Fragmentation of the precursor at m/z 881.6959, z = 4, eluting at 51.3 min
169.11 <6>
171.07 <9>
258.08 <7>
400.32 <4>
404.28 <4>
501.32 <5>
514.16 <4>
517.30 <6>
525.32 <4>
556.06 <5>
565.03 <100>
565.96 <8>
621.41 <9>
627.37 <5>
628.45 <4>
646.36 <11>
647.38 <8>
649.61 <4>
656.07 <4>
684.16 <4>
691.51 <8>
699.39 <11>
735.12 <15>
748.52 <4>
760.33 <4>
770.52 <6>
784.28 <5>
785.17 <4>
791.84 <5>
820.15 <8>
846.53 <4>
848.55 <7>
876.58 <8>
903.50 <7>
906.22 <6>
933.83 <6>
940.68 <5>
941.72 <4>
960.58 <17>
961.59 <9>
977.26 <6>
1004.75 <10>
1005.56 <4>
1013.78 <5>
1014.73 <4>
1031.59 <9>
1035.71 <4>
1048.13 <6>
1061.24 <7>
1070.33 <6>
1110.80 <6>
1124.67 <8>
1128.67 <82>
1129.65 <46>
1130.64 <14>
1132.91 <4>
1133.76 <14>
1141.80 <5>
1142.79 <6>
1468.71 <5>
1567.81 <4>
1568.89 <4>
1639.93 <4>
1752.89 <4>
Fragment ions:
m/z 404.28: y3+
m/z 517.30: y4+
m/z 646.36: y5+
m/z 846.53: y7+
m/z 903.50: y8+
m/z 960.58: y9+
m/z 1031.59: y10+
m/z 1128.67: y11+
m/z 565.03: y11++
m/z 621.41: y12++
m/z 171.07: b2+
m/z 525.32: b6+
m/z 1468.71: b14+
m/z 735.12: b14++
m/z 1567.81: b15+
m/z 820.15: b16++
m/z 876.58: b17++
m/z 933.83: b18++
m/z 977.26: b19++
m/z 1070.33: b21++
m/z 961.59: y9+ iso1
m/z 1129.65: y11+ iso1
m/z 1568.89: b15+ iso1
Sequences that fit:
1. AVSPAVTNADHYLEVALNSDAGSLPAGGSIEIQTR (prob. 0.99)
Molecular formula: C151H243N43O54; Calculated mass: 3522.7591 Da; Error: -1.3 ppm; Explained intensity: 61%; Protein match: Cellulosome anchoring protein cohesin region (Ccel_0728, B8I7V0); Species: Ruminiclostridium cellulolyticum; Residues whose order the peaks leave open: A1-V2, S3-V6, T7-E14, D20-A21, G22-S23, S29-I30, Q33-R35

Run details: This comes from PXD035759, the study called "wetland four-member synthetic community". Experimental condition: organism: Ruminiclostridium cellulolyticum + Desulfovibrio vulgaris + Methanospirillum hungatei + Methanosaeta concilii; strain: H10 + Hildenborough + JF-1 + GP6; material: cells (quad-culture cell pellet); medium: modified VM medium with 10 g/L cellulose. The protease used was trypsin. Fragmentation was carried out by HCD, with LTQ Orbitrap Elite as the instrument. Expect fragment mass errors of up to 0.5 m/z.